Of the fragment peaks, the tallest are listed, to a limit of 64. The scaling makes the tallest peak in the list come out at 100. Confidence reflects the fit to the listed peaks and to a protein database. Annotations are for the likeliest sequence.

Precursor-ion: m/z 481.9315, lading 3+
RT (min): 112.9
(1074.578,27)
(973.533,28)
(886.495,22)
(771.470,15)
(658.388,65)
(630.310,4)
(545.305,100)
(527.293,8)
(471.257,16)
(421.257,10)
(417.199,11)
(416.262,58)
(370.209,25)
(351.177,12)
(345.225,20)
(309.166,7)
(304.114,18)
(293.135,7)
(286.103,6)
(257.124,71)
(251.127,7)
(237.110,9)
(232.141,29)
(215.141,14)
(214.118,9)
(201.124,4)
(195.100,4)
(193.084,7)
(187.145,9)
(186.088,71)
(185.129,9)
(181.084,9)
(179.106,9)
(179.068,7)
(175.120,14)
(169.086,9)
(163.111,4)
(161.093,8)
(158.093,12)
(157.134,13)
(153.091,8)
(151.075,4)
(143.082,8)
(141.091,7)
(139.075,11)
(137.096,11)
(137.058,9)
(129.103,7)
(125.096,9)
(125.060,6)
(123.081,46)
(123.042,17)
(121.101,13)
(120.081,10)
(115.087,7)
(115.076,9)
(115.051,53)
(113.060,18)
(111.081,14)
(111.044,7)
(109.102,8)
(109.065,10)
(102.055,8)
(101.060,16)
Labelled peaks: 175.12 y_1 +R, 232.14 y_2 +G, 345.23 y_3 +L, 416.26 y_4 +A, 545.31 y_5 +E, 658.39 y_6 +L, 771.47 y_7 +I, 886.50 y_8 +D, 973.53 y_9 +S, 1074.58 y_10 +T, 115.05 b_1 +(carb)-A, 186.09 b_2 +A, 257.12 b_3 +A, 370.21 b_4 +I, 471.26 b_5 +T, 527.29 y_5-H2O, 158.09 a_2, 115.09 internal AA-CO, 143.08 internal AA, 157.13 internal AI-CO, 185.13 internal AI, 187.15 internal IT-CO, 215.14 internal IT, 286.10 internal TSD-H2O, 304.11 internal TSD, 417.20 internal ITSD, 102.06 immonium E
ID: (carb)-AAAITSDILEALGR, 0.99
PTMs: carbamylation on the N-terminus; Molecular formula: C61H106N18O22; Theoretical neutral mass: 1442.7729 Da; Error: -0.2 ppm; Backbone bonds with an ion: 13 of 13; From protein: Periostin (POSTN, Q15063); Residues the ladder does not order: none

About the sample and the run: organism=Homo sapiens. Recorded for this sample: material: lung tissue; clinical group: adjacent non-malignant lung tissue; method: nanoLC-MS/MS, Q Exactive Plus, data-dependent, label-free. Proteins were subjected to digestion with trypsin. Dissociation method: HCD.